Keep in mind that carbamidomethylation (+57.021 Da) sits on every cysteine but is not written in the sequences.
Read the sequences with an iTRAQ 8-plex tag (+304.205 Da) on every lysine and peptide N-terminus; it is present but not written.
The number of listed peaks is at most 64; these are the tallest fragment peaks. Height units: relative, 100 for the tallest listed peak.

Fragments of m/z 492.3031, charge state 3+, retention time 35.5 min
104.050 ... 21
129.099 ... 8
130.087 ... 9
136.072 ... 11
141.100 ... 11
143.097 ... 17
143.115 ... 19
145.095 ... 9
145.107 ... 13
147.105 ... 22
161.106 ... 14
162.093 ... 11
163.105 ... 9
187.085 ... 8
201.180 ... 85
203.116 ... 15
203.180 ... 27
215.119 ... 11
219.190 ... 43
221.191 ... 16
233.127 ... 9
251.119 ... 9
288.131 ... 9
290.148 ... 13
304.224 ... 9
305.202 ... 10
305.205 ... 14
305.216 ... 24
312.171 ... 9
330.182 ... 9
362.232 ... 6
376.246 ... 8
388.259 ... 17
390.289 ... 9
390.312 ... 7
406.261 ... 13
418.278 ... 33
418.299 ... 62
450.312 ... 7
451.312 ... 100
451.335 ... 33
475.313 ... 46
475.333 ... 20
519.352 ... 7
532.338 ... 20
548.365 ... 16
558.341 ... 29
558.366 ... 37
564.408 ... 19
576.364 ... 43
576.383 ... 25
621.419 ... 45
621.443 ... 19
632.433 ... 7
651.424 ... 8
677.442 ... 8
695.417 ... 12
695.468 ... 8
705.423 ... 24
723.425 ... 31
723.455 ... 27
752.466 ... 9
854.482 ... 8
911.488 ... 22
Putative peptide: IGTFMGLK - 99%
Calculated monoisotopic mass: 1473.8839 Da
Precursor error: +2.4 ppm
Backbone bonds with an ion: 7 of 7
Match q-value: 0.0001
Order not fixed by the main ion series: none
Fragment assignments: 104.050 immonium M, 418.299 b1, 451.312 y1, 475.313 b2, 548.365 a3, 558.366 b3-H2O, 564.408 y2, 576.364 b3, 621.419 y3, 705.423 b4-H2O, 723.425 b4, 752.466 y4, 854.482 b5, 911.488 b6

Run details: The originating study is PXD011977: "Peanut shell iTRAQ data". Biological source: Arachis hypogaea. Recorded for this sample: run type: fraction series; material: shell; extract: high-pH reversed-phase peptide fraction; itraq channels: mixed treatment conditions. Digestion protease: trypsin. Instrument of acquisition: TripleTOF 5600.